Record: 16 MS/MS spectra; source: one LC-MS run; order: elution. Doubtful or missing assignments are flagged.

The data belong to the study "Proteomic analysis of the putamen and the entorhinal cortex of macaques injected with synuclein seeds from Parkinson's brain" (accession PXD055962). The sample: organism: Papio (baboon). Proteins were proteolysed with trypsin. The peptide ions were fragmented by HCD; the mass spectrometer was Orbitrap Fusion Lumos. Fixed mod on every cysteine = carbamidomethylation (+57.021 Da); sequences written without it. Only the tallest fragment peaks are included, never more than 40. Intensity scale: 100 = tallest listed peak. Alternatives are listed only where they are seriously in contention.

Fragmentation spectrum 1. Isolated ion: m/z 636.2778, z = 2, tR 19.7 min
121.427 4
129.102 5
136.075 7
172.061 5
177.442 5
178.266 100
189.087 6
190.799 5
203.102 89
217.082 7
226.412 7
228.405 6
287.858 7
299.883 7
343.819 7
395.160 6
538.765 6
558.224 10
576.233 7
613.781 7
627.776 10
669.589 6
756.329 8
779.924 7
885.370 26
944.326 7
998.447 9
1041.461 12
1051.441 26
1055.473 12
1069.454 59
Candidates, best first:
  SEGPGRGDEPSPS - 0.90
Monoisotopic mass: 1270.5426 Da; Share of listed intensity explained: 52%; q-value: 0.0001
Explained peaks: y2 = 203.102 | y10 = 998.447 | y11 = 1055.473 | b2 = 217.082 | b8 = 756.329 | b9 = 885.370 | b11 = 1069.454 | b11-H2O = 1051.441 | a2 = 189.087 | a11 = 1041.461

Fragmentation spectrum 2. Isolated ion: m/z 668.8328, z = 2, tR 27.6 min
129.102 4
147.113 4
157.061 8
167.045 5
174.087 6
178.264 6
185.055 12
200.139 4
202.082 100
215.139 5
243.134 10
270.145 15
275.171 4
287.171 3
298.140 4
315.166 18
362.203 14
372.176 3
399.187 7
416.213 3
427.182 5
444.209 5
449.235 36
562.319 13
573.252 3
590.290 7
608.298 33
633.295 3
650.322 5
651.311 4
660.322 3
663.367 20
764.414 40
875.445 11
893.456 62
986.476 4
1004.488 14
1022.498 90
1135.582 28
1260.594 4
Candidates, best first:
  SNIEETTISSQK - 0.99
Monoisotopic mass: 1335.6518 Da; Share of listed intensity explained: 83%; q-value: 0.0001
Explained peaks: y1 = 147.113 | y2 = 275.171 | y3 = 362.203 | y4 = 449.235 | y5 = 562.319 | y6 = 663.367 | y7 = 764.414 | y8 = 893.456 | y9 = 1022.498 | y10 = 1135.582 | b2 = 202.082 | b3 = 315.166 | b4 = 444.209 | b5 = 573.252 | y1-H2O = 129.102 | y8-H2O = 875.445 | y9-H2O = 1004.488 | b2-NH3 = 185.055 | b3-NH3 = 298.140 | b4-NH3 = 427.182 | a2 = 174.087 | a3 = 287.171 | a4 = 416.213 | p-NH3++ = 660.322 | TI internal = 215.139 | IE internal = 243.134 | IEE internal = 372.176

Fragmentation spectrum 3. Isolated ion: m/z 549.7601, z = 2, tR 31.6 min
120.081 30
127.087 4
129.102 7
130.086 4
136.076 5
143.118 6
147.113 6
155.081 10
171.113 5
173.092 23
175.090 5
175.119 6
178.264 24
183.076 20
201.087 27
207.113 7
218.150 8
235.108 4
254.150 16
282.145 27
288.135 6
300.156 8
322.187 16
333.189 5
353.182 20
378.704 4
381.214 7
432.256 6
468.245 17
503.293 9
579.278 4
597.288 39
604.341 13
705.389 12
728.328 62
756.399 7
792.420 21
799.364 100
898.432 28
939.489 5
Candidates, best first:
  EAVAMESYAK - 0.99
Monoisotopic mass: 1097.5063 Da; Share of listed intensity explained: 69%; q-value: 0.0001
Explained peaks: y1 = 147.113 | y2 = 218.150 | y3 = 381.214 | y4 = 468.245 | y5 = 597.288 | y6 = 728.328 | y7 = 799.364 | y8 = 898.432 | b2 = 201.087 | b3 = 300.156 | y1-H2O = 129.102 | y1-NH3 = 130.086 | y5-H2O = 579.278 | b2-H2O = 183.076 | b3-H2O = 282.145 | b4-H2O = 353.182 | a2 = 173.092 | AV-CO internal = 143.118 | AV internal = 171.113 | YA-CO internal = 207.113 | YA internal = 235.108 | imm. Y = 136.076

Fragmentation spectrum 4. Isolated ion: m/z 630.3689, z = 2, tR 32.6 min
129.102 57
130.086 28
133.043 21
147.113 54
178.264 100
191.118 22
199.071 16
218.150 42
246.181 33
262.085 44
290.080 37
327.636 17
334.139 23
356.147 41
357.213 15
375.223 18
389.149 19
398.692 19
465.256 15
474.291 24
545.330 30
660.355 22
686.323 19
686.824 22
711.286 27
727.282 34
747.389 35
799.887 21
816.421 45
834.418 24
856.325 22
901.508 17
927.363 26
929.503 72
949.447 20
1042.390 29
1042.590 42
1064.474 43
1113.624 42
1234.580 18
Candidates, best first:
  SRLETTQLLAK - 0.90
Monoisotopic mass: 1258.7245 Da; Share of listed intensity explained: 33%; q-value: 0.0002
Explained peaks: y1 = 147.113 | y2 = 218.150 | b7 = 816.421 | b8 = 929.503 | b8++ = 465.256 | b9 = 1042.590 | b10 = 1113.624 | y1-H2O = 129.102 | y1-NH3 = 130.086 | a8 = 901.508
Likely also present: CEVQHGIDDSSDAVEVK, 3+, precursor 629.95. Ions: y2 = 246.181 | b2 = 290.080 | y3 = 375.223 | b3 = 389.149 | y4 = 474.291 | y5 = 545.330 | y6 = 660.355 | b6 = 711.286 | y7 = 747.389 | y8 = 834.418 | y9 = 949.447 | y10 = 1064.474 | y12 = 1234.580

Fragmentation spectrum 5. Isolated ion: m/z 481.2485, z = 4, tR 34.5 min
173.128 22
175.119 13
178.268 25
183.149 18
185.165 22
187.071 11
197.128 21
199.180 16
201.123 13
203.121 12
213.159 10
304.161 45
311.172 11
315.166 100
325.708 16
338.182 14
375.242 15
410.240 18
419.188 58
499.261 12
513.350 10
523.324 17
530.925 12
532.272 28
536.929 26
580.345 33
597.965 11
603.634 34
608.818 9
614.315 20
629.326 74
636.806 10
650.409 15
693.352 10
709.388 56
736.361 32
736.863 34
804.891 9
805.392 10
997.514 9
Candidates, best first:
  LSLHSLCSCDVHRPLK - 0.90
Monoisotopic mass: 1920.9662 Da; Share of listed intensity explained: 27%; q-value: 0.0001
Explained peaks: y4 = 513.350 | y5 = 650.409 | y5++ = 325.708 | y6++ = 375.242 | y12++ = 736.361 | y13++ = 804.891 | y13+++ = 536.929 | y15+++ = 603.634 | b2 = 201.123 | a2 = 173.128 | SLH internal = 338.182 | y12++ isotope = 736.863 | y13++ isotope = 805.392

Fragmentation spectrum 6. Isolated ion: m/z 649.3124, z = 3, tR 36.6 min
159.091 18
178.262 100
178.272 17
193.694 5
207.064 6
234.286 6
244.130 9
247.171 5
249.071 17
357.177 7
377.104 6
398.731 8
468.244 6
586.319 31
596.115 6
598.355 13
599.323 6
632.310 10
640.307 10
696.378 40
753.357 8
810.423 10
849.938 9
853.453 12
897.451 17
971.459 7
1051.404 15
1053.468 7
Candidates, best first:
  IQDKLPTVTAKEDEEDD - 0.90
Monoisotopic mass: 1944.9164 Da; Share of listed intensity explained: 16%; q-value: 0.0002
Explained peaks: y2 = 249.071 | y9 = 1051.404 | b3 = 357.177 | b5 = 598.355 | b7++ = 398.731 | b4-NH3 = 468.244
Likely also present: ITWSNPPAQGAR, 2+, precursor 649.34. Ions: y6 = 599.323 | y7 = 696.378 | y8 = 810.423 | y9 = 897.451

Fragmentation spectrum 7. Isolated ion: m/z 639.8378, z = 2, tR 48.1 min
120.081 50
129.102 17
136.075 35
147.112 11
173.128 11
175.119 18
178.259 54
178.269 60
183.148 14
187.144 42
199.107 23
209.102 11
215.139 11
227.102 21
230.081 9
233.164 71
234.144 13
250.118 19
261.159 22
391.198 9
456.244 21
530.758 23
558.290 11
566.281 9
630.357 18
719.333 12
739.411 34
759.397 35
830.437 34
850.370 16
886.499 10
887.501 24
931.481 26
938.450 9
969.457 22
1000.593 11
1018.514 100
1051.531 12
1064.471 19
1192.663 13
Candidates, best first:
  FLSTAEAAALER - 0.99
Monoisotopic mass: 1277.6616 Da; Share of listed intensity explained: 38%; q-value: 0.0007
Explained peaks: y1 = 175.119 | y6 = 630.357 | y7 = 759.397 | y8 = 830.437 | y9 = 931.481 | y10 = 1018.514 | b2 = 261.159 | a2 = 233.164 | imm. F = 120.081

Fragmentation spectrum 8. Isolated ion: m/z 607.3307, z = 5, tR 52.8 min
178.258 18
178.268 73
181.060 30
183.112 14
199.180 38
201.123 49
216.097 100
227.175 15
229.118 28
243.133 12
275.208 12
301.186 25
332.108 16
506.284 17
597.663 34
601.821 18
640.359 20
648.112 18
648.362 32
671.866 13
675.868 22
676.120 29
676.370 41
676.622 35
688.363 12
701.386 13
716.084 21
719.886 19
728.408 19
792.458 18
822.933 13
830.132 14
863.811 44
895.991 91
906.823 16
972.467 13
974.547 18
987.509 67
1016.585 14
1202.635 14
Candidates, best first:
  SQVETDDLILKPGVVHVIDIDRGEEKK - 0.90
Monoisotopic mass: 3031.6190 Da; Share of listed intensity explained: 39%; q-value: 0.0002
Explained peaks: y2 = 275.208 | y10 = 1202.635 | y10++ = 601.821 | y12++ = 719.886 | y16++ = 895.991 | y16+++ = 597.663 | y17+++ = 640.359 | y18++ = 1016.585 | y22+++ = 830.132 | y23+++ = 863.811 | y24+++ = 906.823 | b2 = 216.097 | y6-H2O = 728.408 | TDD internal = 332.108

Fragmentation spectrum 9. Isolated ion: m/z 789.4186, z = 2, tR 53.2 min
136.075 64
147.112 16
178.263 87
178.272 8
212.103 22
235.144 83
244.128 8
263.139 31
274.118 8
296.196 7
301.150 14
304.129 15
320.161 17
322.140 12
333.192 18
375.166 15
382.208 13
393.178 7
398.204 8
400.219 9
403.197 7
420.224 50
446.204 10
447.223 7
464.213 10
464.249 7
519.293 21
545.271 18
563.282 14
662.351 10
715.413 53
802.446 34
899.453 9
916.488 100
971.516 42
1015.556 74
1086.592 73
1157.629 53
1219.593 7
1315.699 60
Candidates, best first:
  VYGTAAVNSPVVSWK - 0.99
Monoisotopic mass: 1576.8249 Da; Share of listed intensity explained: 79%; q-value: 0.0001
Explained peaks: y1 = 147.112 | y2 = 333.192 | y3 = 420.224 | y4 = 519.293 | y6 = 715.413 | y7 = 802.446 | y8 = 916.488 | y9 = 1015.556 | y10 = 1086.592 | y11 = 1157.629 | y13 = 1315.699 | b2 = 263.139 | b3 = 320.161 | b6 = 563.282 | b7 = 662.351 | y8-NH3 = 899.453 | b4-H2O = 403.197 | b6-H2O = 545.271 | a2 = 235.144 | TAA internal = 244.128 | SW internal = 274.118 | PVV internal = 296.196 | VNS internal = 301.150 | YGT-H2O internal = 304.129 | YGT internal = 322.140 | YGTA internal = 393.178 | VNSP internal = 398.204 | imm. Y = 136.075

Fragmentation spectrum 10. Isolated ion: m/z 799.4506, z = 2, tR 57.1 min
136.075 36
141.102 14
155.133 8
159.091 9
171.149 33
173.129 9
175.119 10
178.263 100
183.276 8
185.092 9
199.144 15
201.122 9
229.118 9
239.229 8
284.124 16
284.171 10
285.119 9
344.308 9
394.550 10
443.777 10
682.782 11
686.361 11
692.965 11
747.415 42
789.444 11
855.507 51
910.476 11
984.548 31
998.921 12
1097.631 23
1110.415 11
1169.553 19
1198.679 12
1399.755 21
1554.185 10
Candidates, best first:
  VVSNTIEPLTLFHK - 0.90
Monoisotopic mass: 1596.8875 Da; Share of listed intensity explained: 31%; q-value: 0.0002
Explained peaks: y2 = 284.171 | y7 = 855.507 | y8 = 984.548 | y9 = 1097.631 | y10 = 1198.679 | y12 = 1399.755 | b2 = 199.144 | a2 = 171.149

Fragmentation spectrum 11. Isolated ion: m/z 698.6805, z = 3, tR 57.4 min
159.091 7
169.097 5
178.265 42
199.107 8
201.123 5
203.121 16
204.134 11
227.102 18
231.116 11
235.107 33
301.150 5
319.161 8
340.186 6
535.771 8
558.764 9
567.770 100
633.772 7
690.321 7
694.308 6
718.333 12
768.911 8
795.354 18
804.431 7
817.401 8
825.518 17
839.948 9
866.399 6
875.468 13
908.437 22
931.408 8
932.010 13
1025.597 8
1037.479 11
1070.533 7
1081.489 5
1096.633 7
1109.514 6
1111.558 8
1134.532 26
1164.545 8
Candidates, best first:
  VFFVHEGYQGLVDGGDNIK - 0.60
Explained peaks: y7 = 718.333 | y8 = 817.401 | b10 = 1164.545
Likely also present: DFPELTM(ox)EVDGK, 2+, precursor 698.82. Ions: y2 = 204.134 | y3 = 319.161 | y6 = 694.308 | y7 = 795.354 | y8 = 908.437 | y9 = 1037.479 | y10 = 1134.532

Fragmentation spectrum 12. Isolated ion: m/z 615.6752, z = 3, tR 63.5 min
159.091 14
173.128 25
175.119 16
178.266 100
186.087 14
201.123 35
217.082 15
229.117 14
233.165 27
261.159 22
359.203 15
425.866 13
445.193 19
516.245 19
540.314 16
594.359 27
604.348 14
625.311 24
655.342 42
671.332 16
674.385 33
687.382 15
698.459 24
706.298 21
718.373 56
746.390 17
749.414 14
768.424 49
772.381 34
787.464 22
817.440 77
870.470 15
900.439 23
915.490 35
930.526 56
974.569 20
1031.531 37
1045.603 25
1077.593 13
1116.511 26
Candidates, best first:
  DLKPSNIFLVDTNQIK - 0.90
Monoisotopic mass: 1844.0044 Da; Share of listed intensity explained: 34%; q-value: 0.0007
Explained peaks: y6 = 718.373 | y7 = 817.440 | y8 = 930.526 | y9 = 1077.593 | b2 = 229.117 | b6 = 655.342 | b7 = 768.424 | b8 = 915.490 | a2 = 201.123

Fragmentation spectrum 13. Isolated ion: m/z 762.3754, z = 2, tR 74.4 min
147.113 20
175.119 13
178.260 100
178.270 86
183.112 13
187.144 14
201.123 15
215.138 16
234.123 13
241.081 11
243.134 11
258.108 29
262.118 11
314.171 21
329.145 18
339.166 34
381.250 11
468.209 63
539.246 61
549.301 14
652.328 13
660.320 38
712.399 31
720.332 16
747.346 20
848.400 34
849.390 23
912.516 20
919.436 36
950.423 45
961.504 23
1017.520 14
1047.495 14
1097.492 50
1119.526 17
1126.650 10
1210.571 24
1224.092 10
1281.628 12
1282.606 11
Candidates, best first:
  ELALFTEGEDMLR - 0.99
Monoisotopic mass: 1522.7337 Da; Share of listed intensity explained: 20%; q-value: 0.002
Explained peaks: y1 = 175.119 | y6 = 720.332 | y8 = 950.423 | y9 = 1097.492 | y10 = 1210.571 | y11 = 1281.628 | b2 = 243.134 | b3 = 314.171 | a2 = 215.138

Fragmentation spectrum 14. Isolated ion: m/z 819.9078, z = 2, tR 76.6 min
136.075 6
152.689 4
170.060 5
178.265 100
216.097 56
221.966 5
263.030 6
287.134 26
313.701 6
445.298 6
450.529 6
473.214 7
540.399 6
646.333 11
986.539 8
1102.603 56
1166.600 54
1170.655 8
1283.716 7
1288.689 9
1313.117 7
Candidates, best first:
  NTAWPYFLPM(ox)LNR - 0.90
Monoisotopic mass: 1637.8024 Da; Share of listed intensity explained: 56%; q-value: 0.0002
Explained peaks: y5 = 646.333 | y9 = 1166.600 | b2 = 216.097 | b3 = 287.134 | b4 = 473.214 | y9-CH4SO = 1102.603 | y10-CH4SO = 1288.689 | imm. Y = 136.075

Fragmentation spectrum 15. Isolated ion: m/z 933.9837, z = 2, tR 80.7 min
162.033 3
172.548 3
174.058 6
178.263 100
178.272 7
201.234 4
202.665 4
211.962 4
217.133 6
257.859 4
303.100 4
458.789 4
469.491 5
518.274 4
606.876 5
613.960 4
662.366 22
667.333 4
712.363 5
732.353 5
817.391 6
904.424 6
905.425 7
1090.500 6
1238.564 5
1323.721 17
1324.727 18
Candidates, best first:
  (ac)-MELQPPEASTAVVSIPR - 0.60
Explained peaks: y13 = 1323.721 | y13++ = 662.366 | b1 = 174.058 | b2 = 303.100 | y13 isotope = 1324.727

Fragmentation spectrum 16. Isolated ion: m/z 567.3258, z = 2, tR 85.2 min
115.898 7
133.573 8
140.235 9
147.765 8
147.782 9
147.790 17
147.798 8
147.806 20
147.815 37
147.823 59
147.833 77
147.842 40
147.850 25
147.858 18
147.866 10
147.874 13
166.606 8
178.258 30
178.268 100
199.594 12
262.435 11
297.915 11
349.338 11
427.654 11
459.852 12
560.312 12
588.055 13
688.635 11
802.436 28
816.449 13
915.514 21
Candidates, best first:
  VPVTYLELLS - 0.90
Monoisotopic mass: 1132.6380 Da; Share of listed intensity explained: 9%; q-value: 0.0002
Explained peaks: b5 = 560.312 | b7 = 802.436 | b8 = 915.514